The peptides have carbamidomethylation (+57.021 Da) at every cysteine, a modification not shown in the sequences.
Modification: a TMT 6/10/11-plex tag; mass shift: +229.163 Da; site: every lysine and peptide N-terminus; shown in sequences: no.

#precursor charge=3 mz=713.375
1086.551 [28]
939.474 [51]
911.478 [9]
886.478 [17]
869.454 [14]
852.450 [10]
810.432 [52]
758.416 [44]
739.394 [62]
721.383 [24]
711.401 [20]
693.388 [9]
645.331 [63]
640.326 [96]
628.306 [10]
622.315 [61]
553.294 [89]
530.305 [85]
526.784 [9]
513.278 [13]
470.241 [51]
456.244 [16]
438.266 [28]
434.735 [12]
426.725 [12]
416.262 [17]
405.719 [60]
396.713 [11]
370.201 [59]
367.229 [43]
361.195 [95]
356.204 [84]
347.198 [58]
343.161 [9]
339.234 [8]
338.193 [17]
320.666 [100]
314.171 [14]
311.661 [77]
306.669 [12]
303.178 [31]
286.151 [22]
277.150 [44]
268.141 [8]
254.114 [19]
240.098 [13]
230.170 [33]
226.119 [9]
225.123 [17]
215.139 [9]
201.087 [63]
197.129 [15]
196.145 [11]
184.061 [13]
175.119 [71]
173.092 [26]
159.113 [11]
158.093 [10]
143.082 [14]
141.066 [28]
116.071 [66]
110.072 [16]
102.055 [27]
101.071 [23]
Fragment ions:
175.119 → y1
303.178 → y2
416.262 → y3
530.305 → y4
645.331 → y5
758.416 → y6
886.478 → y7
1086.551 → y9
367.229 → b1
438.266 → b2
553.294 → b3
277.150 → b3++
640.326 → b4
320.666 → b4++
739.394 → b5
370.201 → b5++
810.432 → b6
405.719 → b6++
939.474 → b7
470.241 → b7++
526.784 → b8++
158.093 → y1-NH3
286.151 → y2-NH3
513.278 → y4-NH3
628.306 → y5-NH3
869.454 → y7-NH3
434.735 → y7-H2O++
622.315 → b4-H2O
311.661 → b4-H2O++
721.383 → b5-H2O
361.195 → b5-H2O++
396.713 → b6-H2O++
339.234 → a1
711.401 → a5
911.478 → a7
173.092 → int(AE-CO)
201.087 → int(AE)
314.171 → int(AEL)
343.161 → int(IDN)
456.244 → int(IDNL)
101.071 → imm Q
102.055 → imm E
110.072 → imm H
230.170 → intact tag
Candidate peptides:
  HADSVAELGE(+14.02)QIDNLQR | 90%
Intensity explained: 80% | Backbone bonds with an ion: 15 of 16 | Precursor neutral mass: 2137.103 Da

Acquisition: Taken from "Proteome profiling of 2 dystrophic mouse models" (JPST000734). Organism(s): Mus musculus. Proteolysis: trypsin. MS2 spectra: HCD, acquired on Q Exactive.